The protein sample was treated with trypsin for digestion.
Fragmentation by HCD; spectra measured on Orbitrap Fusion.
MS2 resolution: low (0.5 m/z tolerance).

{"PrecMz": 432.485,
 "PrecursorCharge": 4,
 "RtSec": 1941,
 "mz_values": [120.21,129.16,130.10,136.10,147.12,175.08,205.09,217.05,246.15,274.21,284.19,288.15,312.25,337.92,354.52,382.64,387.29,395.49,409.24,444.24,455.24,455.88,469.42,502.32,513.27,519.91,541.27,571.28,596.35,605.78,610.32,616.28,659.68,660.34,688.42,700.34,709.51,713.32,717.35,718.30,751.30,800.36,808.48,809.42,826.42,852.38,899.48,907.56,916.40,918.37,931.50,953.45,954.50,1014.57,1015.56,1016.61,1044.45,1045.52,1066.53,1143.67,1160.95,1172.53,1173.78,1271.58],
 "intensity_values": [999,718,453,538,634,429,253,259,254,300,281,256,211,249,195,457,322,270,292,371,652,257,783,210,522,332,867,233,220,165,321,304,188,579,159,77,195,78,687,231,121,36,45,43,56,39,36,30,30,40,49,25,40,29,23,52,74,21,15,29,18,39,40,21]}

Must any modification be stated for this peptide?
Yes. On the peptide: oxidation on M9.

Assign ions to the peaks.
{"y1 +K": 147.12, "y2 +V": 246.15, "y3 +Y": 409.24, "y3++": 205.09, "y12++": 717.35, "b11++": 660.34, "b9-H2O": 1066.53, "a1": 129.16, "b7++ or y6++": 395.49, "y7++ or b8++": 469.42, "immonium F": 120.21, "immonium Y": 136.10}

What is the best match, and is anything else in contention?
RHGIRLGFM(+15.99)SFYVK (high, 95%)

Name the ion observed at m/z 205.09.
At m/z 205.09 the ion is y3++, which denotes the last 3 residues (YVK), charge 2+.

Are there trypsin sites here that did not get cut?
Yes, 2: after R1 and R5.

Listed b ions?
b11.